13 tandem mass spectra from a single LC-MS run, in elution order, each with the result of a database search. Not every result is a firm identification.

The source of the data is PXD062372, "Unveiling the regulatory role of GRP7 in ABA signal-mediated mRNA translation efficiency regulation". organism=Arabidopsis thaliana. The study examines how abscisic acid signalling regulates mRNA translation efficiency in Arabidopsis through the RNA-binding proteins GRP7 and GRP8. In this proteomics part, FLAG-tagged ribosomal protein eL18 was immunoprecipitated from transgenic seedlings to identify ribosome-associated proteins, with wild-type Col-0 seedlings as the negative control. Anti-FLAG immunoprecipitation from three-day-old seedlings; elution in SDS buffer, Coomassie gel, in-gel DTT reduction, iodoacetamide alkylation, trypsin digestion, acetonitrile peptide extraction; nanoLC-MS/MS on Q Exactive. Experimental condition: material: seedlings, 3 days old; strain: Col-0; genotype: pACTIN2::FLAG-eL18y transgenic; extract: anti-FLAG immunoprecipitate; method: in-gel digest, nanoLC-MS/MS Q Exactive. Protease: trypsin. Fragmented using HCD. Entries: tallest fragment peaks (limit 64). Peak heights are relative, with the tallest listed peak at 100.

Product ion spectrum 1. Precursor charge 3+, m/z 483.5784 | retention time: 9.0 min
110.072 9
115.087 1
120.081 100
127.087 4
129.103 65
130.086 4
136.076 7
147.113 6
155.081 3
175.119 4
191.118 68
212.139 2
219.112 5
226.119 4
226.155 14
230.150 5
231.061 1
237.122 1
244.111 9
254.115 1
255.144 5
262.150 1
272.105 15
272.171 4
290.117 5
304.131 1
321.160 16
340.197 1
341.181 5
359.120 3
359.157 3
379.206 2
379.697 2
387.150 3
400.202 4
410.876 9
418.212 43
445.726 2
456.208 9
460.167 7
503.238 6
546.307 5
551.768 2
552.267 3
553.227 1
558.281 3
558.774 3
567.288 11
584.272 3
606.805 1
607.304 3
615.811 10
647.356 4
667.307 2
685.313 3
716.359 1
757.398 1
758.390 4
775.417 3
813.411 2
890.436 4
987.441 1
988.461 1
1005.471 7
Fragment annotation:
y1 +K 147.113
y2 +C[Propionamide] 321.160
y3 +P 418.212
y4 +K 546.307
y5 +T 647.356
y6 +Q 775.417
y7 +D 890.436
y7++ 445.726
y8 +D 1005.471
y8++ 503.238
y9++ +K 567.288
y10++ +P 615.811
y10+++ 410.876
b2 +AF 219.112
y1-H2O 129.103
y1-NH3 130.086
y2-NH3 304.131
y3-H2O 400.202
y6-H2O 757.398
y6-NH3 758.390
y6-H2O++ 379.206
y6-NH3++ 379.697
y9-H2O++ 558.281
y9-NH3++ 558.774
y10-H2O++ 606.805
y10-NH3++ 607.304
a2 191.118
int TK-H2O 212.139
int PK 226.155
int TK 230.150
int DD 231.061
int PC[Propionamide]-CO 244.111
int PC[Propionamide] 272.105
int PKD 341.181
int DDQ 359.120
int KDD 359.157
int PKDD 456.208
int DDQT 460.167
int PKDDQ 584.272
int PKDDQT 685.313
immonium F 120.081
Likeliest peptide: AFPKDDQTKPC[Propionamide]K
Reliability: 90%
Neutral mass: 1447.713 Da

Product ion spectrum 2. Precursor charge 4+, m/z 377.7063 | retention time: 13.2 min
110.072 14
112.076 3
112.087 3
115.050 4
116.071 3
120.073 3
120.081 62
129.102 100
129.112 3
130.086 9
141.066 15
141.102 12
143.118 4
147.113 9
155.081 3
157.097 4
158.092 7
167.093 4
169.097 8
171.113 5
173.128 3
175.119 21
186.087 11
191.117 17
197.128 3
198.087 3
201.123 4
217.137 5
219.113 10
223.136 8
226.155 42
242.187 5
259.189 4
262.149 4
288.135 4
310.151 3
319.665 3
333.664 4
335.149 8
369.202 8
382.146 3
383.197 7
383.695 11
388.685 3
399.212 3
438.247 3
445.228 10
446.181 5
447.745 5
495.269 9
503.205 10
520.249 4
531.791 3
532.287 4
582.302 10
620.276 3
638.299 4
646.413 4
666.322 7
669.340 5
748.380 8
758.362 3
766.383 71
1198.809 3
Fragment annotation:
y1 +K 147.113
y3 +PH[Carbamidomethyl] 438.247
y4 +G 495.269
y5 +S 582.302
y6 +S 669.340
y7 +P 766.383
y7++ 383.695
y8++ +K 447.745
y10++ +AP 531.791
b2 +LG 171.113
y1-H2O 129.102
y1-NH3 130.086
y7-H2O 748.380
a2 143.118
int GGA 186.087
int PSSGPH[Carbamidomethyl] 620.276
immonium H 110.072
immonium F 120.081
Likeliest peptide: LGGAFAPKPSSGPH[Carbamidomethyl]K
Reliability: 70%
Neutral mass: 1506.796 Da

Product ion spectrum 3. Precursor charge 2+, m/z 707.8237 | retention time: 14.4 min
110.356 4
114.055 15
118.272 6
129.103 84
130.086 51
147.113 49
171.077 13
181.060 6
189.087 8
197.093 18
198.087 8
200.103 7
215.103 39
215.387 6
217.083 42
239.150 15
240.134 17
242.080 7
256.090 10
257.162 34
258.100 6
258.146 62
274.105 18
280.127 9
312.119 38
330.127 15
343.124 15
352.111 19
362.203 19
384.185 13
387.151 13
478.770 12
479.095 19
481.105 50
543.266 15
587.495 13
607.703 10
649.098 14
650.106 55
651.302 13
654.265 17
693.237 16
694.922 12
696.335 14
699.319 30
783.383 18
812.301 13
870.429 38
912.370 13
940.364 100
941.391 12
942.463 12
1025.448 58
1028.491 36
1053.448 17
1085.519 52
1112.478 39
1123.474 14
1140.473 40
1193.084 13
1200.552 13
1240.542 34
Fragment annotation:
y1 +K 147.113
y3 +SQ 362.203
b2 +KE 258.146
b9 940.364
b10 +L 1053.448
b11 +S 1140.473
y1-H2O 129.103
y1-NH3 130.086
y2-H2O 257.162
b2-H2O 240.134
a9 912.370
a10 1025.448
a11 1112.478
precursor-NH3++ 699.319
int EGS 274.105
Likeliest peptide: KEESNGEGSLSQK with a sodium ion in place of a proton (+21.982 Da); the site is not settled
Reliability: 40%
Neutral mass: 1413.633 Da

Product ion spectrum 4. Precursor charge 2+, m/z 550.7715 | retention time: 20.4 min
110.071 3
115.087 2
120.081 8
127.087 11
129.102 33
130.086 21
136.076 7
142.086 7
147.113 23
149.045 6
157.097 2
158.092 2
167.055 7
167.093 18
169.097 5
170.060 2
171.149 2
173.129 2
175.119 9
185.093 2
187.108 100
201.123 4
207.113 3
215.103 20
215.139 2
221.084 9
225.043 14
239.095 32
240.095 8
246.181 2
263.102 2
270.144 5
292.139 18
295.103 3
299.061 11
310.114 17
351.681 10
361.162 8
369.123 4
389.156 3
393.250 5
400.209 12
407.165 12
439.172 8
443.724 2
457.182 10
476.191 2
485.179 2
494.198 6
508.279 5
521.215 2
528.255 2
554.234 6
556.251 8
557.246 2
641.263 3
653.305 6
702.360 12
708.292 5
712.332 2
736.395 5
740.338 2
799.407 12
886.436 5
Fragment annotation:
y1 +K 147.113
y2 +V 246.181
y3 +F 393.250
y4 +D 508.279
y5 +H[Carbamidomethyl] 702.360
y5++ 351.681
y6 +P 799.407
y6++ 400.209
y7 +S 886.436
y7++ 443.724
b2 +DV 215.103
b6 708.292
y1-H2O 129.102
y1-NH3 130.086
a2 187.108
int SP-CO 157.097
int SP 185.093
int DF 263.102
int PH[Carbamidomethyl] 292.139
int H[Carbamidomethyl]D 310.114
int PH[Carbamidomethyl]D 407.165
int H[Carbamidomethyl]DF 457.182
int SPH[Carbamidomethyl]D 494.198
int PH[Carbamidomethyl]DF 554.234
int H[Carbamidomethyl]DFV 556.251
int PH[Carbamidomethyl]DFV 653.305
immonium H 110.071
immonium F 120.081
Likeliest peptide: DVSPH[Carbamidomethyl]DFVK
Reliability: 70%
Neutral mass: 1099.528 Da

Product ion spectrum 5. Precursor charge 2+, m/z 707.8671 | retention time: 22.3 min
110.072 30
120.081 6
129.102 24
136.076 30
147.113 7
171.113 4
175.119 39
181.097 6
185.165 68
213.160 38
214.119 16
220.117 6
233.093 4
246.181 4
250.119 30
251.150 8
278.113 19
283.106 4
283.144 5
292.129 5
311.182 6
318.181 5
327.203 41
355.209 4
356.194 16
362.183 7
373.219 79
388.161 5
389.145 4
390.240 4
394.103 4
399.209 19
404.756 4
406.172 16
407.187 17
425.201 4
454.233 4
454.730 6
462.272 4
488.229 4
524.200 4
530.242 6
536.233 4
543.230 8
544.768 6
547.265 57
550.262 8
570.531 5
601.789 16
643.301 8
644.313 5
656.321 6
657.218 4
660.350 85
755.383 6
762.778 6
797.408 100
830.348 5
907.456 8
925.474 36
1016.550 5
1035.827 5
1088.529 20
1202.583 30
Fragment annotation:
y1 +R 175.119
y3 +PT 373.219
y5 +VM[Carbamidomethyl] 660.350
y6 +H 797.408
y6++ 399.209
y7 +Q 925.474
y8 +Y 1088.529
y8++ 544.768
y9 +N 1202.583
y9++ 601.789
b2 +VI 213.160
b3 +N 327.203
b6 +YQH 755.383
y3-H2O 355.209
y3-NH3 356.194
y7-H2O 907.456
y7-H2O++ 454.233
a2 185.165
int NY-CO 250.119
int NY 278.113
int YQ 292.129
int NYQ 406.172
int NYQH 543.230
immonium H 110.072
immonium Y 136.076
Likeliest peptide: VINYQHVM[Carbamidomethyl]PTR
Reliability: 75%
Neutral mass: 1413.720 Da

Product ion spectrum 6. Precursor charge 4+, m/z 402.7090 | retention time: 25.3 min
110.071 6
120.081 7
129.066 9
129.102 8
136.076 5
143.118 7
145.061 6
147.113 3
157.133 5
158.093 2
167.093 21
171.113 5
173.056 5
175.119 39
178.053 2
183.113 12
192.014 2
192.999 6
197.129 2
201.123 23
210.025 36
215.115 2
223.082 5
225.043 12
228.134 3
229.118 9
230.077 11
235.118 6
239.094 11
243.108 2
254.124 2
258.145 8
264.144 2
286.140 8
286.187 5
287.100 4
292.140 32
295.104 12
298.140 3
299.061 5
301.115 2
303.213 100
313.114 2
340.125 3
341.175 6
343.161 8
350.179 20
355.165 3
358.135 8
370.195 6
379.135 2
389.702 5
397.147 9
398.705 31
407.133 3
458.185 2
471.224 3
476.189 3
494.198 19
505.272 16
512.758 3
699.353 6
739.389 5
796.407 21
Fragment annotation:
y1 +R 175.119
y2 +K 303.213
y4 +SD 505.272
y5 +H[Carbamidomethyl] 699.353
y5++ 350.179
y6 +P 796.407
y6++ 398.705
y8++ +DI 512.758
b2 +GA 129.066
b6 471.224
y1-NH3 158.093
y2-NH3 286.187
y5-H2O++ 341.175
y6-H2O++ 389.702
int GL-CO 143.118
int DG-CO 145.061
int GL 171.113
int DG 173.056
int LD-CO 201.123
int GGL 228.134
int LD 229.118
int DGG 230.077
int PH[Carbamidomethyl]-CO 264.144
int LDG 286.140
int PH[Carbamidomethyl] 292.140
int LDGG 343.161
int H[Carbamidomethyl]SD-H2O 379.135
int H[Carbamidomethyl]SD 397.147
int PH[Carbamidomethyl]SD 494.198
immonium H 110.071
Likeliest peptide: GALDGGLDIPH[Carbamidomethyl]SDKR
Reliability: 75%
Neutral mass: 1606.807 Da

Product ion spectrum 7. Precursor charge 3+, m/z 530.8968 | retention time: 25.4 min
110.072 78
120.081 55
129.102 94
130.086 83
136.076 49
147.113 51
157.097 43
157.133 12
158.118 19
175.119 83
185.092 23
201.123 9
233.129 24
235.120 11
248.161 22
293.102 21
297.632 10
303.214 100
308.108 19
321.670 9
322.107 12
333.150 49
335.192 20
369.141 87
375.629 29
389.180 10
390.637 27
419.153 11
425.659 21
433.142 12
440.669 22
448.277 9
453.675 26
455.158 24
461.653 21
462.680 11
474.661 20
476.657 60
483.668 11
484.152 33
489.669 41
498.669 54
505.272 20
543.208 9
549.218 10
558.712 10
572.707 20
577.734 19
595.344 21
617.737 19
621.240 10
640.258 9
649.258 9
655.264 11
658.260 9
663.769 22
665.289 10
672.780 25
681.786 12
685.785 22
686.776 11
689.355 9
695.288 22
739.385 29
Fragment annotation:
y1 +K 147.113
y2 +T 248.161
y3 +S 335.192
y4 +L 448.277
y5 +F 595.344
b2 +SP 185.092
b6++ 390.637
b8++ +TD 498.669
y1-H2O 129.102
y1-NH3 130.086
y11-NH3++ 695.288
b8-H2O++ 489.669
a2 157.097
int PYQ 389.180
immonium H 110.072
immonium F 120.081
immonium Y 136.076
Likeliest peptide: SPYQEHTDFLSTK, carrying a calcium ion in place of two protons (+37.947 Da) at an undetermined site
Reliability: 90%
Neutral mass: 1589.669 Da

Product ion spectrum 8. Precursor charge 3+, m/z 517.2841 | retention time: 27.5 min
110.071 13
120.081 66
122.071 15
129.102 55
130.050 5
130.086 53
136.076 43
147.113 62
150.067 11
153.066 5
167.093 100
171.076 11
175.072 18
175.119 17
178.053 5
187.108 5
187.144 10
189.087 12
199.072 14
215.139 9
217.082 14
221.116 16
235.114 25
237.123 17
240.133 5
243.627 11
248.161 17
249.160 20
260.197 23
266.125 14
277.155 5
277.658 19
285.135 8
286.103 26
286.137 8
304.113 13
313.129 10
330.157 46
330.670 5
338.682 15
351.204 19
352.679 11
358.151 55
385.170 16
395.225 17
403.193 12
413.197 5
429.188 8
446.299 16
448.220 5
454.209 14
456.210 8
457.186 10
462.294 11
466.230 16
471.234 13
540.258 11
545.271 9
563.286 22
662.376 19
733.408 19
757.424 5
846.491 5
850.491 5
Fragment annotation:
y1 +K 147.113
y2 +I 260.197
y4 +SV 446.299
y6 +SE 662.376
y7 +A 733.408
y8 +L 846.491
b3++ +KYH[Carbamidomethyl] 243.627
b5++ +AF 352.679
y1-H2O 129.102
y1-NH3 130.086
y4-NH3++ 215.139
b3-NH3++ 235.114
b4-NH3 540.258
int SES-H2O 286.103
int SES 304.113
int H[Carbamidomethyl]AF 413.197
int YH[Carbamidomethyl]A 429.188
immonium H 110.071
immonium F 120.081
immonium Y 136.076
Likeliest peptide: KYH[Carbamidomethyl]AFLASESVIK
Reliability: 60%
Could also be: K[Carbamidomethyl]YHAFLASESVIK - 5%; [Carbamidomethyl]-KYHAFLASESVIK - 5%
Neutral mass: 1548.830 Da

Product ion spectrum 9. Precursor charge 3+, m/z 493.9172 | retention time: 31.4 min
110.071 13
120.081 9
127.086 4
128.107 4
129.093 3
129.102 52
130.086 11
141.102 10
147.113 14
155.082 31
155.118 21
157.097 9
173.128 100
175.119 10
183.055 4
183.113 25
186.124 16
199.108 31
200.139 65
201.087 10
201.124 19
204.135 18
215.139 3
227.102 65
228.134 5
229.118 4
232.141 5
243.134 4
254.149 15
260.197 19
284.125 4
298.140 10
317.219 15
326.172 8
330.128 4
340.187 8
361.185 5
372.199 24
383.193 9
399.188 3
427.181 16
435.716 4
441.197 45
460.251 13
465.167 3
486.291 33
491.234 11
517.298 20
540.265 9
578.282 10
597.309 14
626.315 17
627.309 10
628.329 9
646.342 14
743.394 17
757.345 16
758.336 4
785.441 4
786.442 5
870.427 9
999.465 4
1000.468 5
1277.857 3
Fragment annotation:
y1 +R 175.119
y2 +E[Carbamidomethyl] 361.185
y3 +V 460.251
y4 +H 597.309
y5 +C[Carbamidomethyl] 757.345
y6 +L 870.427
y6++ 435.716
y7 +E 999.465
y9++ +GV 578.282
b2 +NL 228.134
y7-H2O++ 491.234
a2 200.139
immonium H 110.071
Likeliest peptide: NLPGVELC[Carbamidomethyl]HVE[Carbamidomethyl]R
Reliability: 75%
Neutral mass: 1478.730 Da

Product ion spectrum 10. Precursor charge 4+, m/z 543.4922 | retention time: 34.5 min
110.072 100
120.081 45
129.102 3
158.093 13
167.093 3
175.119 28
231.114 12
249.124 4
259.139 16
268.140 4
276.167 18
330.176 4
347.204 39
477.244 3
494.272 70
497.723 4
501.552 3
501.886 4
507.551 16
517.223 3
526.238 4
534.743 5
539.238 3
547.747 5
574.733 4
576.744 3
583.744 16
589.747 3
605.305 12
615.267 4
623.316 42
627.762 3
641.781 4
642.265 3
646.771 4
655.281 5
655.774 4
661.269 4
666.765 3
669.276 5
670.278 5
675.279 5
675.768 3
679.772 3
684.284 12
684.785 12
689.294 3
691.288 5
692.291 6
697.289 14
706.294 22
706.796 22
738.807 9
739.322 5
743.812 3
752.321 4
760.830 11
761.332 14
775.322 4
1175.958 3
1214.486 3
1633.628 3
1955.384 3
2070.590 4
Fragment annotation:
y1 +R 175.119
y2 +T 276.167
y3 +A 347.204
y4 +F 494.272
y5 +E 623.316
b10++ 583.744
b13++ +STG 706.294
y1-NH3 158.093
y2-NH3 259.139
y3-NH3 330.176
y4-NH3 477.244
y5-H2O 605.305
b9-H2O++ 517.223
b10-H2O++ 574.733
b12-NH3++ 669.276
b13-H2O++ 697.289
precursor-NH3++++ 539.238
immonium H 110.072
immonium F 120.081
b13++ isotope 706.796
Likeliest peptide: GSFETIHIQDSTGHEFATR with a calcium ion in place of two protons (+37.947 Da); the site is not settled
Reliability: 40%
Neutral mass: 2169.940 Da

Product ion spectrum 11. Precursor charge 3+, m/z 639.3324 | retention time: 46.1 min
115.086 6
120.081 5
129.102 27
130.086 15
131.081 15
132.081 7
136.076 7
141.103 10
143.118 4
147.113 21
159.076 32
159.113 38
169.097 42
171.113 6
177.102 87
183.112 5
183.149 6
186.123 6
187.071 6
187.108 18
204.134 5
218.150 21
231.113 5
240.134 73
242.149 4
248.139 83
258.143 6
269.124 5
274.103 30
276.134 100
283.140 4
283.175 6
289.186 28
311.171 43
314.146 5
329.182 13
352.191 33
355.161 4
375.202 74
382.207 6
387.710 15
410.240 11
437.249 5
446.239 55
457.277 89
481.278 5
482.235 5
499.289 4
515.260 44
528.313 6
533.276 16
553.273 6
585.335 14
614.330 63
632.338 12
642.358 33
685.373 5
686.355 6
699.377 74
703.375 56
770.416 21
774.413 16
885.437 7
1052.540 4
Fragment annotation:
y1 +K 147.113
y2 +A 218.150
y3 +A 289.186
y5 +PA 457.277
y6 +A 528.313
y7 +G 585.335
y8 +G 642.358
y9 +G 699.377
y10 +A 770.416
y11 +D 885.437
b2 +[Carbamidomethyl]-FA 276.134
b3 +V 375.202
b4 +A 446.239
b5 +S 533.276
b6 +V 632.338
b7 +A 703.375
b8 +A 774.413
y1-H2O 129.102
y1-NH3 130.086
b5-H2O 515.260
b6-H2O 614.330
a1 177.102
a2 248.139
int AS-CO 131.081
int AP-CO 141.103
int AV-CO 143.118
int AS 159.076
int SV-CO 159.113
int AP 169.097
int AV 171.113
int AD 187.071
int SV 187.108
int APA 240.134
int AVA 242.149
int VAS 258.143
int SAD 274.103
int GGAP 283.140
int APAA 311.171
int AVAS 329.182
immonium F 120.081
Likeliest peptide: [Carbamidomethyl]-FAVASVAAVSADAGGGAPAAAK
Reliability: 75%
Neutral mass: 1914.975 Da

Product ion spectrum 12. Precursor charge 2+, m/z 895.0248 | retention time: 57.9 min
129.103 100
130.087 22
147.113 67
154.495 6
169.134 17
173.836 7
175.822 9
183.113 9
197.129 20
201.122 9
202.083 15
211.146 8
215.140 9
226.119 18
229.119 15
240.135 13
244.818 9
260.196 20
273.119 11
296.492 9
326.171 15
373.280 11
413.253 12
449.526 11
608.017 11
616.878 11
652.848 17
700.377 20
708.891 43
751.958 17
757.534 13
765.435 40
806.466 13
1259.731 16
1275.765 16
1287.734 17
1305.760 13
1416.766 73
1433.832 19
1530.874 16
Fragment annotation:
y1 +K 147.113
y2 +I 260.196
y3 +L 373.280
y11 1275.765
y13 +GT 1433.832
b4 413.253
b12 1287.734
b13 +E 1416.766
b13++ 708.891
b14++ +L 765.435
y1-H2O 129.103
y1-NH3 130.087
b13-NH3++ 700.377
a12 1259.731
int PV-CO 169.134
int TV-H2O 183.113
int PV 197.129
int TV 201.122
int IT 215.140
int VE 229.119
int PVE 326.171
Likeliest peptide: INKGTVEIITPVELIK plus a sodium ion in place of a proton (+21.982 Da), site not determined
Reliability: 40%
Neutral mass: 1788.035 Da

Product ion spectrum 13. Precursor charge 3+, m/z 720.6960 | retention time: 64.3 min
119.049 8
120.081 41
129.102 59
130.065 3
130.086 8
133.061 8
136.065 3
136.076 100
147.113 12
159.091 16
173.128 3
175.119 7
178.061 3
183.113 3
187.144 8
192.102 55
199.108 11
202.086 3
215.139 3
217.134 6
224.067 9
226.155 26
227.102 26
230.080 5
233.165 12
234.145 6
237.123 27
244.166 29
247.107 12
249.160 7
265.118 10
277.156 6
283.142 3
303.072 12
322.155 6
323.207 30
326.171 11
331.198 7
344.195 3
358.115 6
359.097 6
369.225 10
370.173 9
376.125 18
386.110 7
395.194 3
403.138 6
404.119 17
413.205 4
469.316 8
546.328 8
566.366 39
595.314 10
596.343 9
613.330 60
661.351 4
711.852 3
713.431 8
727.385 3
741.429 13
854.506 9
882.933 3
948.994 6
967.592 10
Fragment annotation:
y1 +K 147.113
y2 +S 234.145
y5 +ALQ 546.328
y6 +D 661.351
y13++ 727.385
b2 +YT 265.118
y1-H2O 129.102
y1-NH3 130.086
y3-H2O 344.195
y16-H2O++ 882.933
b2-H2O 247.107
a2 237.123
immonium Y 136.076
Likeliest peptide: YTLDVDLKEVATLDALQSK with a calcium ion in place of two protons (+37.947 Da) (unlocalised)
Reliability: 40%
Neutral mass: 2159.066 Da